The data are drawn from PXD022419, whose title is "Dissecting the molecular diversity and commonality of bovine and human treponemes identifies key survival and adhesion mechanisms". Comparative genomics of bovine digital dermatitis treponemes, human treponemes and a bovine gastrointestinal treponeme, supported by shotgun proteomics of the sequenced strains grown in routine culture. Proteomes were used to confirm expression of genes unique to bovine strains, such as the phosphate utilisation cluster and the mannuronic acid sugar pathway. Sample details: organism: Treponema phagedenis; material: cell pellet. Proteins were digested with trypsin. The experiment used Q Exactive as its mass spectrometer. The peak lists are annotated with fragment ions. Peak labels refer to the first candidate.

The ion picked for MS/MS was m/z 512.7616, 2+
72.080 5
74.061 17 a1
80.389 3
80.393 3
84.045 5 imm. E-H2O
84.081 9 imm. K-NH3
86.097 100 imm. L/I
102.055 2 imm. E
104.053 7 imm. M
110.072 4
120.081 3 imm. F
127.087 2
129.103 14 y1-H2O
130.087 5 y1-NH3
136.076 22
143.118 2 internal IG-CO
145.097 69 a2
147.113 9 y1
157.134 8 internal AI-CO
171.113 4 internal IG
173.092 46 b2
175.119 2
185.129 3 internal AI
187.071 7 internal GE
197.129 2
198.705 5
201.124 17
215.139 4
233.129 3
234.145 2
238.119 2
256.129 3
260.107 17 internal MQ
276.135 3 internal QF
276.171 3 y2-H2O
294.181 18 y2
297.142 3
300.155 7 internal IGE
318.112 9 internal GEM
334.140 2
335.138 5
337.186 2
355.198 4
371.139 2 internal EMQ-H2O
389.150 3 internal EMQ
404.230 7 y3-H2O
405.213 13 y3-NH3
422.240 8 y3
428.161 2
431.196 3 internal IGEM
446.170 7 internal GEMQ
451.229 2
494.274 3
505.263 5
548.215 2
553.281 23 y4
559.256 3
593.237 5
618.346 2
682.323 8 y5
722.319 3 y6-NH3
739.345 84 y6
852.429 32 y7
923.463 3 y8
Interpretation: TAIGEMQFK
How sure: secure
Modified residues: none
Molecular formula: C45H73N11O14S
Theoretical neutral mass: 1023.5059 Da
Share of listed intensity explained: 82%
Cleavages seen: 8 of 8
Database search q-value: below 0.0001
Order not shown by the fragments: none